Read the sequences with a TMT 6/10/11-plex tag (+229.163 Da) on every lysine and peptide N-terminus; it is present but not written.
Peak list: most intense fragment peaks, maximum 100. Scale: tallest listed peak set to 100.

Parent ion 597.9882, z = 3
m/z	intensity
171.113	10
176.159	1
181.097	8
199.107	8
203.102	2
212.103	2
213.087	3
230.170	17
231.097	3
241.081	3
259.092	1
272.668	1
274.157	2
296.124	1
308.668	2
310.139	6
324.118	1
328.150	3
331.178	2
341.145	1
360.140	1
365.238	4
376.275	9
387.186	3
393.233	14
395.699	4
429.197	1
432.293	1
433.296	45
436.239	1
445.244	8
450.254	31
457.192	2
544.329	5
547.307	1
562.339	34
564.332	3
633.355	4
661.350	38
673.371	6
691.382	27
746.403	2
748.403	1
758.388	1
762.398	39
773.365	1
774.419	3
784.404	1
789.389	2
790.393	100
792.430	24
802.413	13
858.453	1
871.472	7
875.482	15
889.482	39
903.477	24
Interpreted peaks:
171.113 → internal PT-CO
181.097 → internal PT-H2O
199.107 → internal PT
203.102 → internal TE-CO
212.103 → internal PN
213.087 → internal TE-H2O
230.170 → tag ion
231.097 → internal TE
241.081 → internal EE-H2O
259.092 → internal EE
272.668 → y(3)-H2O 2+
310.139 → internal PTE-H2O
328.150 → internal PTE
341.145 → internal PNE
360.140 → internal TEE
365.238 → a(1)
376.275 → y(1)
393.233 → b(1)
433.296 → y(2)
436.239 → y(6)-H2O 2+
445.244 → y(6) 2+
450.254 → b(2)
457.192 → internal PTEE
544.329 → y(3)-H2O
547.307 → b(3)
562.339 → y(3)
633.355 → a(4)
661.350 → b(4)
673.371 → y(4)-H2O
691.382 → y(4)
762.398 → a(5)
773.365 → b(5)-NH3
774.419 → y(5)-H2O
790.393 → b(5)
792.430 → y(5)
871.472 → y(6)-H2O
875.482 → a(6)
889.482 → y(6)
903.477 → b(6)
Putative IDs:
* YGPNELPTEEGK (secure, 99%)
PTMs: only the fixed ones | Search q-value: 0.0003

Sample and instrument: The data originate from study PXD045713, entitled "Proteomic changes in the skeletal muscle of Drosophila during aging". The sample analysed here came from Drosophila melanogaster. The sample: run type: fraction series; strain: w1118; material: thorax (skeletal muscle), male; mixed conditions: age 1 week and 8 weeks; fraction: 4. For digestion, trypsin was used. Measured on Orbitrap Fusion (HCD).